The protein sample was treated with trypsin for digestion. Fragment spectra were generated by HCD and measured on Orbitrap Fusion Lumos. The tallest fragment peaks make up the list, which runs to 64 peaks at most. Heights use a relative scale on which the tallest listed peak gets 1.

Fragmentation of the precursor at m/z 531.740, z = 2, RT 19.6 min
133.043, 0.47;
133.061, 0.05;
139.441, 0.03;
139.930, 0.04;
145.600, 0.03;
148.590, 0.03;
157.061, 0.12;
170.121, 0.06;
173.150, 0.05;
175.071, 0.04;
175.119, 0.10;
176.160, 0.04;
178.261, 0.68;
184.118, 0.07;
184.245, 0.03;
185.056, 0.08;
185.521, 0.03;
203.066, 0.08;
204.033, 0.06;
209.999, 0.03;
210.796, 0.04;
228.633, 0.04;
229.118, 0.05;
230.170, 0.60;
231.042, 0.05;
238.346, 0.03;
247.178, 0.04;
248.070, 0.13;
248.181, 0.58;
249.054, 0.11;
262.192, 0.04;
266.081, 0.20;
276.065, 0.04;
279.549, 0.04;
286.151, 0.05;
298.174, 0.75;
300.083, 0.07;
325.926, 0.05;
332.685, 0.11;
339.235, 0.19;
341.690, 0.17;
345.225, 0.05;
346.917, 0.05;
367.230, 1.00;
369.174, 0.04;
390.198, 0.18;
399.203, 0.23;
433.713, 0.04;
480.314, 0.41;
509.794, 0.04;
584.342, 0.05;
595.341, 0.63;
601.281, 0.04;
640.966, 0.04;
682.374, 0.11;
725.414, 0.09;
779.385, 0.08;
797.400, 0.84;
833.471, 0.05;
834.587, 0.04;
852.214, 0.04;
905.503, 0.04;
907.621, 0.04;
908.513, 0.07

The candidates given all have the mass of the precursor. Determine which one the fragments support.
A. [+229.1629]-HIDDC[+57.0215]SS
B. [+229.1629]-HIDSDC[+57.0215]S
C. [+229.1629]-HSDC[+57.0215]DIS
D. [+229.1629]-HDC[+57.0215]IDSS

Answer: B
Number of matched b and y ions: 3 for A, 8 for B, 1 for C and 1 for D.

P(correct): 90%
Labelled peaks: 133.04 -> immonium C(cam) | 175.07 -> DS-CO internal | 185.06 -> DS-H2O internal | 203.07 -> DS internal | 229.12 -> ID internal | 230.17 -> intact tag | 248.07 -> y2-H2O | 266.08 -> y2 | 276.07 -> DC[+57.0215] internal | 332.69 -> b4-H2O++ | 339.24 -> a1 | 341.69 -> b4++ | 367.23 -> b1 | 390.20 -> b5-H2O++ | 399.20 -> b5++ | 480.31 -> b2 | 595.34 -> b3 | 682.37 -> b4 | 779.39 -> b5-H2O | 797.40 -> b5